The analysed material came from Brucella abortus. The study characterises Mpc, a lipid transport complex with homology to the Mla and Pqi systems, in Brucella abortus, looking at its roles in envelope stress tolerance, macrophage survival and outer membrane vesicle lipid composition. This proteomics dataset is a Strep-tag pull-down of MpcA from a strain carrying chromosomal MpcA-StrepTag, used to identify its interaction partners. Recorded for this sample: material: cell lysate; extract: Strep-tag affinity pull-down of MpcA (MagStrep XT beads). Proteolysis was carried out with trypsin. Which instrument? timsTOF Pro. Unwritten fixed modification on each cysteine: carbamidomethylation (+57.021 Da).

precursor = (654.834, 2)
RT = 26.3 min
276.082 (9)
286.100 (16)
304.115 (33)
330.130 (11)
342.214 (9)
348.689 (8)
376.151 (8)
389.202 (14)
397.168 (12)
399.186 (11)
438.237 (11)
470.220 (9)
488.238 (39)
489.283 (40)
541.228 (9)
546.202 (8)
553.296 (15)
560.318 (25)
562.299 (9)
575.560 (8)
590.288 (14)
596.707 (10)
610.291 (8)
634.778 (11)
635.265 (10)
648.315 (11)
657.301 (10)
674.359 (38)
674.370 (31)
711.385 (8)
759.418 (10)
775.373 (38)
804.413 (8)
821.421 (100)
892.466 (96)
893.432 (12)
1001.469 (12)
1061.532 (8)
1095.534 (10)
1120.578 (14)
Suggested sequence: TSDLAFNASVQR, probability 99%
Modified residues: none
Molecular formula: C55H89N17O20
Monoisotopic mass: 1307.6470 Da
Share of listed intensity explained: 53%
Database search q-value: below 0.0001
Protein's organism: Brucella abortus
Measured neutral mass: 1307.653 Da
Order not shown by the fragments: T1-S2, S9-R12
Peaks accounted for:
489.283,y4
560.318,y5
674.359,y6
821.421,y7
892.466,y8
1120.578,y10
304.115,b3
488.238,b5
399.186,b4-H2O
470.220,b5-H2O